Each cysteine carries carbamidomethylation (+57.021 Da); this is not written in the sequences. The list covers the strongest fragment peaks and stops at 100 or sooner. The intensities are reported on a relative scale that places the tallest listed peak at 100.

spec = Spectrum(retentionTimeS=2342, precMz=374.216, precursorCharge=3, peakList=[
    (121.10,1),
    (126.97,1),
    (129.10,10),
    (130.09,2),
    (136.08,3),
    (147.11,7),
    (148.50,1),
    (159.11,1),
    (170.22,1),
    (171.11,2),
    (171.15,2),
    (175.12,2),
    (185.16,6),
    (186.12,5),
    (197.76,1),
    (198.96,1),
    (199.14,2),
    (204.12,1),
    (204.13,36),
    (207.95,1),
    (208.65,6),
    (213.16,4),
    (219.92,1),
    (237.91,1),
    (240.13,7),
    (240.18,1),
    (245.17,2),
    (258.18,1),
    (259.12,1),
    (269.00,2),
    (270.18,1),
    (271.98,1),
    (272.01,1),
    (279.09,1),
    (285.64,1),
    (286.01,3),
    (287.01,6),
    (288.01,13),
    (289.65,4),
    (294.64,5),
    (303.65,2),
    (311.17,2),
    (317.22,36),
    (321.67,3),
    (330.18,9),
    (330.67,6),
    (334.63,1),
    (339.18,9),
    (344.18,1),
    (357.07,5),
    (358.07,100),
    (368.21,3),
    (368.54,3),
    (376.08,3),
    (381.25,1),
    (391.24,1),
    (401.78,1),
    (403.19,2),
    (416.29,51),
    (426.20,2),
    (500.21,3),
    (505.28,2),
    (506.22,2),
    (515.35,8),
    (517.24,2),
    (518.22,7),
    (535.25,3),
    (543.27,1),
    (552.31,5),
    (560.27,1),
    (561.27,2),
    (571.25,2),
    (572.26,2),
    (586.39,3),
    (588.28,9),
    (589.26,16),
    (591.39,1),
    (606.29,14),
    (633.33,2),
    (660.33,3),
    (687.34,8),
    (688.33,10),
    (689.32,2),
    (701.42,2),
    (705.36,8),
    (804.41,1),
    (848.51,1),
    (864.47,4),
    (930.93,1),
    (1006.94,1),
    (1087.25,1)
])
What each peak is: 129.10 is y1-H2O, 130.09 is y1-NH3, 136.08 is Imm-Y, 147.11 is y1, 159.11 is y3 2+, 171.11 is AV internal, 171.15 is VV-CO internal, 185.16 is VL-CO internal, 186.12 is y2-H2O, 199.14 is VV internal, 204.13 is y2, 208.65 is y4 2+, 213.16 is VL internal, 240.13 is b2-NH3, 258.18 is y5 2+, 259.12 is b4-H2O 2+, 270.18 is AVV internal, 279.09 is YD internal, 294.64 is b5-H2O 2+, 303.65 is b5 2+, 317.22 is y3, 344.18 is b6-H2O 2+, 368.21 is parent-H2O 3+, 368.54 is parent-NH3 3+, 403.19 is b3-NH3, 416.29 is y4, 515.35 is y5, 517.24 is b4-H2O, 518.22 is b4-NH3, 535.25 is b4, 586.39 is y6, 588.28 is b5-H2O, 589.26 is b5-NH3, 606.29 is b5, 687.34 is b6-H2O, 688.33 is b6-NH3, 701.42 is y7, 705.36 is b6
Ranking:
1. QKYDAVVLGK [0.99]
Mods: none
Chemical formula: C51H85N13O15
Theoretical neutral mass: 1119.6288 Da
Explained intensity: 56%
Protein: Large ribosomal subunit protein uL5A (rpl1101, P0CT77)
Residues: 165-174
Measured neutral mass: 1119.626 Da

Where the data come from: Sample species: Schizosaccharomyces pombe. The sample: strain: h- cwf28-TAP::KanMX4; genotype: Cwf28 C-terminally TAP-tagged; material: tandem affinity purification eluate from cells; treatment: bait: Cwf28-TAP; medium: YE + 5S, 32 °C; extract: tandem affinity purification, tryptic digest. Digestion was done with trypsin. Acquisition: HCD on LTQ Orbitrap Elite.